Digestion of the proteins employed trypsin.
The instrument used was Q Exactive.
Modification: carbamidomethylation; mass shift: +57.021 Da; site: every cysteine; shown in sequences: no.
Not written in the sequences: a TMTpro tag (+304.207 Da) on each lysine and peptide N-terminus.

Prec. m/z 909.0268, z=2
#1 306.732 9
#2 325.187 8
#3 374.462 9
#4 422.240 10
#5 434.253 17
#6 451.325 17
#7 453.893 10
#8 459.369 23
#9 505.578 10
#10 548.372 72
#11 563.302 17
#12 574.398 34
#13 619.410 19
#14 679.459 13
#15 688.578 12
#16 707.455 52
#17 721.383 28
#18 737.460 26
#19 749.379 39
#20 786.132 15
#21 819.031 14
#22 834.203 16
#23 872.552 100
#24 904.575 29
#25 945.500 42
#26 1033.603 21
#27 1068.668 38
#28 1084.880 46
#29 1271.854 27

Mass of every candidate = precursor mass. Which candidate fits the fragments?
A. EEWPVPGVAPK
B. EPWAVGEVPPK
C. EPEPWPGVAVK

A
b and y ions that find a matching peak: 9 for A, 3 for B and 2 for C.

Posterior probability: 99%
Matched peaks: 451.325 y1 | 548.372 y2 | 619.410 y3 | 872.552 y6 | 1068.668 y8 | 434.253 b1 | 563.302 b2 | 749.379 b3 | 945.500 b5 | 721.383 a3 | 325.187 internal PGVA | 422.240 internal PGVAP